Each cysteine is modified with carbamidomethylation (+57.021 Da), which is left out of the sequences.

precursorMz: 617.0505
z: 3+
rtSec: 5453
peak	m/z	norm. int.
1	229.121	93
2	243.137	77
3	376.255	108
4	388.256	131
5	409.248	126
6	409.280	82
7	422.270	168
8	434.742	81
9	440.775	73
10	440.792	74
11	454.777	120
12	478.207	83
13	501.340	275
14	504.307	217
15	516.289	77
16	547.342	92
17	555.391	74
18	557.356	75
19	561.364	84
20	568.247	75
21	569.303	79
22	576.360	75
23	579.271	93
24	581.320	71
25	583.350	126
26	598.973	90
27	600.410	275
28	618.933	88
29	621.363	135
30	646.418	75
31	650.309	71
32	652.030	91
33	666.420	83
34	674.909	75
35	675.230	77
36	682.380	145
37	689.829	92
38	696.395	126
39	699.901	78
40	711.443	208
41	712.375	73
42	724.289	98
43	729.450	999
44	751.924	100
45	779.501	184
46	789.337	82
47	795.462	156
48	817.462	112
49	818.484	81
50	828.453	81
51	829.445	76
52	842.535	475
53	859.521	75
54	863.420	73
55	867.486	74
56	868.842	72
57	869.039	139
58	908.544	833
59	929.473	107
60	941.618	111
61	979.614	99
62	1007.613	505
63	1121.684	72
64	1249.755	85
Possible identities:
  IVIKPDIEVIEVLGALK, 99%
Monoisotopic mass: 1848.1336 Da
Error: -2.1 ppm
Share of listed intensity explained: 50%
Precursor neutral mass: 1848.130 Da
Ion assignments: y7 = 729.450 | b8 = 908.544 | b9 = 1007.613 | y8 = 842.535 | y6 = 600.410 | y5 = 501.340 | b9 2+ = 504.307 | y7-H2O = 711.443 | b7 = 779.501 | y4 = 388.256 | b8 2+ = 454.777 | a9 = 979.614 | b6 = 666.420 | b12 2+ = 674.909 | y16-H2O 2+ = 859.521

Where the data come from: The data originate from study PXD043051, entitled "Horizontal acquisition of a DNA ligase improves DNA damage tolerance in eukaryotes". Species: Adineta vaga. Sample conditions: material: whole animal soluble protein extract. Enzymatic digestion was performed using trypsin. Mass spectrometer: timsTOF Pro.